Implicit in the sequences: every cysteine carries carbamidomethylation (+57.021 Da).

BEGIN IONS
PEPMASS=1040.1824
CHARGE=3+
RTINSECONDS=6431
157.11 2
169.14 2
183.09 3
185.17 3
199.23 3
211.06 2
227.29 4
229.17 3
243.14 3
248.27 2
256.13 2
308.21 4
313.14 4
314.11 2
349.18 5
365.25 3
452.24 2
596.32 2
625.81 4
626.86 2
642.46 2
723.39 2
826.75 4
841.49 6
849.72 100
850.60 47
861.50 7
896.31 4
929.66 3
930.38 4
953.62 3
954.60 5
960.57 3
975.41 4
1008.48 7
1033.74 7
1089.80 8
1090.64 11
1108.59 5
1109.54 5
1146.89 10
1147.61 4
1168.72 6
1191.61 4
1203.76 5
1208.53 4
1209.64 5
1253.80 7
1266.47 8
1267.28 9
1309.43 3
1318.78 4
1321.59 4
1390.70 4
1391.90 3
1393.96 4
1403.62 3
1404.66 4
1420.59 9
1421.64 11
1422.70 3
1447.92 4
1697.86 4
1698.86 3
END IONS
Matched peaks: [(248.27, "y2 +TK"), (349.18, "y3 +T"), (861.50, "y8"), (975.41, "y9 +N"), (1090.64, "y10 +N[Deamidated]"), (1203.76, "y11 +L"), (849.72, "y16^2"), (185.17, "b2 +AI"), (313.14, "b3 +Q"), (596.32, "b6 +PDA"), (1208.53, "b11"), (1321.59, "b12 +L"), (1420.59, "b13 +V"), (1191.61, "b11-NH3")]
Putative peptide: AIQPDAGYYNDLVPPIGMLN[Deamidated]NPMNAVTTK 75%; AIQPDAGYYNDLVPPIGMLNNPMNAVTTK at M+1 5%; AIQPDAGYYNDLVPPIGMLNN[Deamidated]PMNAVTTK 5%; none of these 15%
Precursor neutral mass: 3117.525 Da

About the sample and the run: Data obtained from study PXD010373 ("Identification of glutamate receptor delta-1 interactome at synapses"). The material is from Mus musculus. Sample conditions: strain: Swiss; material: brain synaptic membrane fraction; time: postnatal day 15; extract: immunoprecipitation, on-bead tryptic digest. Cleaved with trypsin. Which instrument and fragmentation? Orbitrap Fusion Lumos and HCD. The fragment scans are low resolution (about ±0.5 m/z).